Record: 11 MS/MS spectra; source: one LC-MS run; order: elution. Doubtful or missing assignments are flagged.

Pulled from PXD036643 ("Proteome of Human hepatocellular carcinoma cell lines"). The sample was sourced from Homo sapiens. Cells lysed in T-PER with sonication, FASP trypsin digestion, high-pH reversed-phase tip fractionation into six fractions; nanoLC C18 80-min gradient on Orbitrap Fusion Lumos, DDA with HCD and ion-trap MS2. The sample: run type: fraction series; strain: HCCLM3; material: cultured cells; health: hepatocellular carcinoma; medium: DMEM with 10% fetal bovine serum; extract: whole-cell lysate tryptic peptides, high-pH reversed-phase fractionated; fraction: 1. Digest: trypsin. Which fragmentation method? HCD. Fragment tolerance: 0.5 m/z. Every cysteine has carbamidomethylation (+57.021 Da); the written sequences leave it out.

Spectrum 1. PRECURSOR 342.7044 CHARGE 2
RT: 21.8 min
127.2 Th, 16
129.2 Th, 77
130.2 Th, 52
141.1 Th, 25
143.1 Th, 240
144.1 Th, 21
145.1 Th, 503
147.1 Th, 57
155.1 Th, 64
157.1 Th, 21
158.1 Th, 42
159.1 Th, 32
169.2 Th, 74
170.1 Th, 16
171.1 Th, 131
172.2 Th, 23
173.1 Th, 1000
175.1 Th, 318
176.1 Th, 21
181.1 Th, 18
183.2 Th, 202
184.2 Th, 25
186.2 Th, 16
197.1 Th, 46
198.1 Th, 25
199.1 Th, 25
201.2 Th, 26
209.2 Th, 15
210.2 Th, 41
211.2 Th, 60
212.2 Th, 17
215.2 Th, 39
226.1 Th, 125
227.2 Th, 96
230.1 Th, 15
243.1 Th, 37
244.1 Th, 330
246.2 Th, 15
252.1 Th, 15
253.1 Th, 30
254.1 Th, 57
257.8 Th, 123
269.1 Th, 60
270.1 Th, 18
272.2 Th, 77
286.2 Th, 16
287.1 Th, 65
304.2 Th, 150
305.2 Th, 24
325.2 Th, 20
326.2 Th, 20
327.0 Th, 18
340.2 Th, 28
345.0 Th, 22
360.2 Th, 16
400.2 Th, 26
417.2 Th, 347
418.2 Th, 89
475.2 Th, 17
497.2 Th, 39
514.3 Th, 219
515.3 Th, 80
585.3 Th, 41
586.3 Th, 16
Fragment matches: no ion series assigned
Top hit: unassigned

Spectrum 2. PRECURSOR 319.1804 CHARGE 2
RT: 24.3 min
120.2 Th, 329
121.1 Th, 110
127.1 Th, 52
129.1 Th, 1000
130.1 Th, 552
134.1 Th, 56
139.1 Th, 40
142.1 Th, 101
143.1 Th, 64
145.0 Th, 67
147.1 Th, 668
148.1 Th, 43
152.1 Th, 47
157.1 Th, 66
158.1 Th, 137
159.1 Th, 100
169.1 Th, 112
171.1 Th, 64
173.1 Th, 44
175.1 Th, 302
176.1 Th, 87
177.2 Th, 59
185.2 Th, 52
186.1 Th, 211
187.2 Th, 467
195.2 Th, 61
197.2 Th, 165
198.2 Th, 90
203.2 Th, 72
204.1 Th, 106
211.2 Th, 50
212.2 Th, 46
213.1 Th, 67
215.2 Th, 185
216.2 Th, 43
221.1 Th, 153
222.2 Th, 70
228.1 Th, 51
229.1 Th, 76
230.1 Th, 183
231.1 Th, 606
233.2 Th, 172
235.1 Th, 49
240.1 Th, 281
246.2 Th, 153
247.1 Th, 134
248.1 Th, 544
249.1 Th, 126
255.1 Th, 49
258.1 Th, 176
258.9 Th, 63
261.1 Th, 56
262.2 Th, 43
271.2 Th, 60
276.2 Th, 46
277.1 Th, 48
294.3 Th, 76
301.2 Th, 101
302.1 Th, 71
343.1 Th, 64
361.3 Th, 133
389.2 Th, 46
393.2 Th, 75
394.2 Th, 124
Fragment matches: no ion series assigned
Top hit: no confident match

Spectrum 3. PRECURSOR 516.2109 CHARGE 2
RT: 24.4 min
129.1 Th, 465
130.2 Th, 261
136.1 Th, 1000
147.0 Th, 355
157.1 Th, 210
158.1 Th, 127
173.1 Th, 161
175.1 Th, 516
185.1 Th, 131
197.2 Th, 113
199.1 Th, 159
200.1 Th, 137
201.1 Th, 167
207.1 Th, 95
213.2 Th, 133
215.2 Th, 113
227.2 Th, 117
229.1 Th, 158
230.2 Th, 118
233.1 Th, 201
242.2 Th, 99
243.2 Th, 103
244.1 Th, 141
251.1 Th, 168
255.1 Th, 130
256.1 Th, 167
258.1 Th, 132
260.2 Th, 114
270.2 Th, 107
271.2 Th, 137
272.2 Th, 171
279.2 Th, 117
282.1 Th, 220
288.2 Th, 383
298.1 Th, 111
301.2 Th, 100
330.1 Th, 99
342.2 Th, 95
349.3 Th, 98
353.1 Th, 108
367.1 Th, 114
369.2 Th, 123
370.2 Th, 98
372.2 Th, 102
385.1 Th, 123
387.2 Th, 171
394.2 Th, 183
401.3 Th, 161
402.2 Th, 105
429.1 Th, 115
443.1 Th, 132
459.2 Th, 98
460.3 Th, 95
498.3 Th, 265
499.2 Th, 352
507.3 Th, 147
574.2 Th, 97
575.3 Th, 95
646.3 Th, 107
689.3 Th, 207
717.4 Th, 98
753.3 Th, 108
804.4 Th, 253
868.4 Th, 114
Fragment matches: no ion series assigned
Top hit: no confident match

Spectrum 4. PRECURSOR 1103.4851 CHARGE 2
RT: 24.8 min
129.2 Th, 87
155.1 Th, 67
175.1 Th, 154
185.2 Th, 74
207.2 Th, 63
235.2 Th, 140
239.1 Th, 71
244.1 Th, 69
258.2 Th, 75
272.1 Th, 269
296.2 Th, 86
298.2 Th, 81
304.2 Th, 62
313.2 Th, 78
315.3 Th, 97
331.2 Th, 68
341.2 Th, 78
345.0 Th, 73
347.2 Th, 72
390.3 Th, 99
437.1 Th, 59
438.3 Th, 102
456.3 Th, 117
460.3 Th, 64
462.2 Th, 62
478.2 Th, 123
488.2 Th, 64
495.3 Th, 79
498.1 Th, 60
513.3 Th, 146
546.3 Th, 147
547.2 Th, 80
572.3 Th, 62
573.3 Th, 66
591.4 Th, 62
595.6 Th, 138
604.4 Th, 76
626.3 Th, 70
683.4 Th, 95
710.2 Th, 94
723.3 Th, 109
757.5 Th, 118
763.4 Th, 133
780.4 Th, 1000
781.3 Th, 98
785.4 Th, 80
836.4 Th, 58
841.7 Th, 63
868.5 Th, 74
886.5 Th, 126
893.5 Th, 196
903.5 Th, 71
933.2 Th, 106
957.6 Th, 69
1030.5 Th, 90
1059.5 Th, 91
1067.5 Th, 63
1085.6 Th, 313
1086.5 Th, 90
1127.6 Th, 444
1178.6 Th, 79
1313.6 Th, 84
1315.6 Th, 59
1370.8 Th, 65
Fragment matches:
- y3 +SQR, 390.3
- y5 +GV, 546.3
- y6 +H, 683.4
- y7 +P, 780.4
- y8 +L, 893.5
- y9 +H, 1030.5
- y10 +P, 1127.6
- y12 +NE, 1370.8
- b8, 836.4
- b12, 1313.6
- y7-NH3, 763.4
- b3-H2O, 272.1
- b5-H2O, 488.2
- b9-NH3, 933.2
- a5, 478.2
- y1 or b2, 175.1
- y7 iso1, 781.3
Top hit: SSDSESNENEPHLPHGVSQR
Assignment confidence: 99%

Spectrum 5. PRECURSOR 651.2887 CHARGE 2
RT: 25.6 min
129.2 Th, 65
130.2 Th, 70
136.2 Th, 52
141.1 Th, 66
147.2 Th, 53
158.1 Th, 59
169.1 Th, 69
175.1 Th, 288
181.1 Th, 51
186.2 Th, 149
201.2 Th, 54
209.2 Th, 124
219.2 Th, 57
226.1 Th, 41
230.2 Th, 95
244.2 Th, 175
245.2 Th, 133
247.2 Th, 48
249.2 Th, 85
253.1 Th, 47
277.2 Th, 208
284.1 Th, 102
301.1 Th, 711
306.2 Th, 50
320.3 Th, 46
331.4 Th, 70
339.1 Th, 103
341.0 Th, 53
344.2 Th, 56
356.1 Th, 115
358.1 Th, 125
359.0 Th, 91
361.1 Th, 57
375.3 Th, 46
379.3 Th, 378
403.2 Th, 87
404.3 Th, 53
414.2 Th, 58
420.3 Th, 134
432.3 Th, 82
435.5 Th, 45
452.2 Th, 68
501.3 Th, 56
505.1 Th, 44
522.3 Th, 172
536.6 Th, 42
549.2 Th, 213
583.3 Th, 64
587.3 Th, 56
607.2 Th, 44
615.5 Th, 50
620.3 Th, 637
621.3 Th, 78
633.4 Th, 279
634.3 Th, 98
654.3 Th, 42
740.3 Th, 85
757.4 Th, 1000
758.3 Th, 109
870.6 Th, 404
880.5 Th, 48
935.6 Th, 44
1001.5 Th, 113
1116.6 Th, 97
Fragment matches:
- y1 +K, 147.2
- y2 +P, 244.2
- y3 +S, 331.4
- y9, 935.6
- b2 +ND, 230.2
- b6, 654.3
- b7²⁺ +G, 356.1
- y1-H2O, 129.2
- y1-NH3, 130.2
- y2-H2O, 226.1
- b5-NH3, 522.3
- a3, 339.1
Top hit: NDHDGDGFISPK
Assignment confidence: 80%

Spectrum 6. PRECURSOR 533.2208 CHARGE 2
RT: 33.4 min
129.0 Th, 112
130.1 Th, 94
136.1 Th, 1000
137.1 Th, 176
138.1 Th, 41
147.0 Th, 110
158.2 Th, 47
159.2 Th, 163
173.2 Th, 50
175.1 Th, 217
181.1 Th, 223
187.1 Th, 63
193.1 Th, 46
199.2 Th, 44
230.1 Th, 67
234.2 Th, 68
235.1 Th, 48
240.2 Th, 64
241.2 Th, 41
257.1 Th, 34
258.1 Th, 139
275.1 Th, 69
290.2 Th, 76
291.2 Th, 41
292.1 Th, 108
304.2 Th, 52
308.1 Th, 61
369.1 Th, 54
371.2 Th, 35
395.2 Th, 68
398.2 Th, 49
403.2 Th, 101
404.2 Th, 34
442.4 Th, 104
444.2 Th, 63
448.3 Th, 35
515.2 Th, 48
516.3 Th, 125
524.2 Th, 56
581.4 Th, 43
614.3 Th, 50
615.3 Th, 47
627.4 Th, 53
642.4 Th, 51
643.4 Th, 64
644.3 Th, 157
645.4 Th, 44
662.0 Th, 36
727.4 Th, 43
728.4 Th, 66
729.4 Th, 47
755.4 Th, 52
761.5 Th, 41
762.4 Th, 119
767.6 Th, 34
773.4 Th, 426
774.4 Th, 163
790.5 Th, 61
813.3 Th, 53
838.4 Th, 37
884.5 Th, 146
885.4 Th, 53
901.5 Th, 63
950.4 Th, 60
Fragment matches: no ion series assigned
Top hit: no reliable match

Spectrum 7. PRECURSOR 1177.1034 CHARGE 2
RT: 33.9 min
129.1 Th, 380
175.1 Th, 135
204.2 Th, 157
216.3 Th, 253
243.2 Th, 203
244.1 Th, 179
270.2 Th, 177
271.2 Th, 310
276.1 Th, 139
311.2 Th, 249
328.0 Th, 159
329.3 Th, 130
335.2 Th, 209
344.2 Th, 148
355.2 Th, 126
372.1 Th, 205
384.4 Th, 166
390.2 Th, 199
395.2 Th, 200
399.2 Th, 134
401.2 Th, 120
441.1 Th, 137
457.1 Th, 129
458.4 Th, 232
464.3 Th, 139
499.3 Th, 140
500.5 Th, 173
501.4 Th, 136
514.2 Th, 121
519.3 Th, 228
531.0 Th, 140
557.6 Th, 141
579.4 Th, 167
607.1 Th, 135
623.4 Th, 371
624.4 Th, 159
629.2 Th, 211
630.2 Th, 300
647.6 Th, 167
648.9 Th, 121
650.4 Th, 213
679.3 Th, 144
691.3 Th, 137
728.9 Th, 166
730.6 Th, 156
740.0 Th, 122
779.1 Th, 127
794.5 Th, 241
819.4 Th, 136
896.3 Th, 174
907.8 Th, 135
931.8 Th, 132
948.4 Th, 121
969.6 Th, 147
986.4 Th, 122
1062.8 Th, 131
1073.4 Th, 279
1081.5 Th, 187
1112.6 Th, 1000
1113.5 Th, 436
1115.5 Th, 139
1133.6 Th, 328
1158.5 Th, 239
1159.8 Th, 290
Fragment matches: no ion series assigned
Top hit: no reliable match

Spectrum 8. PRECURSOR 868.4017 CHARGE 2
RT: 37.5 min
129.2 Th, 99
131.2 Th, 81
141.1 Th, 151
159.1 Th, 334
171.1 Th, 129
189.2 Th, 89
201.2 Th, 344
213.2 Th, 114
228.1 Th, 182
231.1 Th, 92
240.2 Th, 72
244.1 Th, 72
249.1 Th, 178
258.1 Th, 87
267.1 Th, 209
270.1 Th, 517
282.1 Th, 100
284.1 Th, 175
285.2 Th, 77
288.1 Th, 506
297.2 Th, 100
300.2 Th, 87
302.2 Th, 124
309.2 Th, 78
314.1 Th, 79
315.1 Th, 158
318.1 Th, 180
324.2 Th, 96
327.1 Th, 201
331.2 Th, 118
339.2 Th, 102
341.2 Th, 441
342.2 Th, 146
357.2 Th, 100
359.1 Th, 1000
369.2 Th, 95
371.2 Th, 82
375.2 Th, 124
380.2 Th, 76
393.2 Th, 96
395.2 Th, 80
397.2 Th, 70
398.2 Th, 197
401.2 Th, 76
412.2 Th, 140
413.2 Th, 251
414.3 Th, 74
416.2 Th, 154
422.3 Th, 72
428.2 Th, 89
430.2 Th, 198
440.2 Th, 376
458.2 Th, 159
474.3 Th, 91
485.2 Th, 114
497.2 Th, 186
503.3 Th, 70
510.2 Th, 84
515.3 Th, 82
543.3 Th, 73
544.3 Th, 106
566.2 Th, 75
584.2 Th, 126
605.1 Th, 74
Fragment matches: no ion series assigned
Top hit: not identified

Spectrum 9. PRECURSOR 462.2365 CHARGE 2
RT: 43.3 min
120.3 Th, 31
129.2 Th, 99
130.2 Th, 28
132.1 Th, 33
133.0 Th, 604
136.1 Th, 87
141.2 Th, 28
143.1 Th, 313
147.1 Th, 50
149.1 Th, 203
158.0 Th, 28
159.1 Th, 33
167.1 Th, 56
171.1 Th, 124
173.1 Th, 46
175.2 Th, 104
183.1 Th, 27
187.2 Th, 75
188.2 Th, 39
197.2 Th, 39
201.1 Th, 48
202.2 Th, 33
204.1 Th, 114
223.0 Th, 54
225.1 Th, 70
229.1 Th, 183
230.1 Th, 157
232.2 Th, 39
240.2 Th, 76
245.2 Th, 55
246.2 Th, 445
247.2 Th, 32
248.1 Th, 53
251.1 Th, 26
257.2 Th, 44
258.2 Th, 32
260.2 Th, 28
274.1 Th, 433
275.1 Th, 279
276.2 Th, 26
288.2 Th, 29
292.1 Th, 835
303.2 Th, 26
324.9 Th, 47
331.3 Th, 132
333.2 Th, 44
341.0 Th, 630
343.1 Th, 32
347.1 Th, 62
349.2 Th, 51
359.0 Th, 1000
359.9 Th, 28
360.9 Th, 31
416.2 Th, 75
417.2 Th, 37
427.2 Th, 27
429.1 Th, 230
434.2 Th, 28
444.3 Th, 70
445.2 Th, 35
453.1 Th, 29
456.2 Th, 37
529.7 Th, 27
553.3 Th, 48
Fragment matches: no ion series assigned
Top hit: unknown

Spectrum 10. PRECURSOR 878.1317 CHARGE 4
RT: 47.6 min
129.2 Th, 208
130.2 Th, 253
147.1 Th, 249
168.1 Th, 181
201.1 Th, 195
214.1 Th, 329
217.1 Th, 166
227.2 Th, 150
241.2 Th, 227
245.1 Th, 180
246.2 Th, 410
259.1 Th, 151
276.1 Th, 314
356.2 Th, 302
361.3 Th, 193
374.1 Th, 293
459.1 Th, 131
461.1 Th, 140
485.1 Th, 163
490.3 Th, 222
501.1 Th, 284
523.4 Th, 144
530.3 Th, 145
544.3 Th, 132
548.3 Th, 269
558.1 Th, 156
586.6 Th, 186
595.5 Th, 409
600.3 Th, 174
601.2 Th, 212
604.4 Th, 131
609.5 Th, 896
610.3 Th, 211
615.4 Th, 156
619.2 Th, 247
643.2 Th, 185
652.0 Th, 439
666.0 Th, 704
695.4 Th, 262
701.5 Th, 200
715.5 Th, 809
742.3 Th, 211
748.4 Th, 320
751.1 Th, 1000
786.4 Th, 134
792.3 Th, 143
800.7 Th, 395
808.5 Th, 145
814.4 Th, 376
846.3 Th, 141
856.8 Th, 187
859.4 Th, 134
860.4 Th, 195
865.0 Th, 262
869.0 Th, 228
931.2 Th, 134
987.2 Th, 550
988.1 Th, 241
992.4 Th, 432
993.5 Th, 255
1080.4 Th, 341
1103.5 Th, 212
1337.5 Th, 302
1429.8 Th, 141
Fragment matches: no ion series assigned
Top hit: not identified

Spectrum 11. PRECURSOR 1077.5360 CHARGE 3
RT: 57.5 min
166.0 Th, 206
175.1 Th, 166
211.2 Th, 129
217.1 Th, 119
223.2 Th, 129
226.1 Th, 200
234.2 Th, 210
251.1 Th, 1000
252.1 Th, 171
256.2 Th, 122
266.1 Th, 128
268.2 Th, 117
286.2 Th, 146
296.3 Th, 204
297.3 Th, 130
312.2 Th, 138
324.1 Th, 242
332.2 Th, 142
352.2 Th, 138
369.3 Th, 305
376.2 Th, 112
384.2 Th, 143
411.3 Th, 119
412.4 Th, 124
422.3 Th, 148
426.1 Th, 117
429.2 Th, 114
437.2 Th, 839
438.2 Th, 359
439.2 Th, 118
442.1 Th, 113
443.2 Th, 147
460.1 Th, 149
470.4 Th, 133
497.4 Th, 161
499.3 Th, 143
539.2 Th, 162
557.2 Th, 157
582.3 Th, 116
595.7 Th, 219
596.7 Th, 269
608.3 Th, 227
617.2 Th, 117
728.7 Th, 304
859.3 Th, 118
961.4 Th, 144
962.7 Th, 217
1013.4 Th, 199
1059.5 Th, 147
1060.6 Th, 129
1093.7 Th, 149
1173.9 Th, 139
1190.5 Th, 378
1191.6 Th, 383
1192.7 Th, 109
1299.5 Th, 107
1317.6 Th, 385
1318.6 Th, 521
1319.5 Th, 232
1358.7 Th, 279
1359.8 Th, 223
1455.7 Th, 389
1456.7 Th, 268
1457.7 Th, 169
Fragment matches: no ion series assigned
Top hit: no confident match